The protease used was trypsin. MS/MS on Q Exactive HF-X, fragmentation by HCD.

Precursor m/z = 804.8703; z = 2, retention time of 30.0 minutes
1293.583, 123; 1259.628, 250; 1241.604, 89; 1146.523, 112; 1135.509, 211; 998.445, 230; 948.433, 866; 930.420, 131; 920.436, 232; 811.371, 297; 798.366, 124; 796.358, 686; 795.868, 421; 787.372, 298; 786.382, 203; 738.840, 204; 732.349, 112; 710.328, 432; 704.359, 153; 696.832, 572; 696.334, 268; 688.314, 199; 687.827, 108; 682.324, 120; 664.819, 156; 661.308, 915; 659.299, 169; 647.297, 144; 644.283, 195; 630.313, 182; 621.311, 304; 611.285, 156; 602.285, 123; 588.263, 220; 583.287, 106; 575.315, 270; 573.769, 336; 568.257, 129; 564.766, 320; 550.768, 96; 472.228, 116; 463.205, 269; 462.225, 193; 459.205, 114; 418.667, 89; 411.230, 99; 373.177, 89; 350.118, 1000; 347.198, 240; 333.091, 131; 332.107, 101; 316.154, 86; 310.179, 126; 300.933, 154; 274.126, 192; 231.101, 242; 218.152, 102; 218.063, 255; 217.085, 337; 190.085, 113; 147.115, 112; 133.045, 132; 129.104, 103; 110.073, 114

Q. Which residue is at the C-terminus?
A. That is asparagine (N).

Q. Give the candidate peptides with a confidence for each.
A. TDVGTHAEHPTLC[Carbamidomethyl]GN (prob. 0.99)

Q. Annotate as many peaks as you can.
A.
110.073,Imm-H
133.045,Imm-C(cam)
190.085,y_2
217.085,b_2
218.063,int C[Carbamidomethyl]G
274.126,int LC[Carbamidomethyl]
316.154,b_3
332.107,y_3-H2O
333.091,y_3-NH3
350.118,y_3
373.177,b_4
463.205,y_4
472.228,int PTLC[Carbamidomethyl]
564.766,b_11-H2O++
568.257,y_10++
573.769,b_11++
611.285,b_6
621.311,b_12-H2O++
630.313,b_12++
644.283,y_6-NH3
647.297,y_12++
661.308,y_6
682.324,b_7
687.827,y_13-H2O++
688.314,y_13-NH3++
696.832,y_13++
710.328,b_13++
738.840,b_14++
795.868,p-H2O++
796.358,p-NH3++
798.366,y_7
811.371,b_8
920.436,a_9
930.420,b_9-H2O
948.433,b_9
998.445,y_9
1135.509,y_10
1146.523,b_11
1241.604,b_12-H2O
1259.628,b_12
1293.583,y_12

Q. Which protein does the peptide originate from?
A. Isoleucine--tRNA ligase (ileS, A0A1D2JR27, Brochothrix thermosphacta), residues 896 to 910.

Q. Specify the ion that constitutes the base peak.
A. The identity of the m/z 350.118 peak is y_3: the last 3 residues (CGN), charge 1+.

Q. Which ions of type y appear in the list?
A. y2, y3, y4, y6, y7, y9, y10, y12 and y13.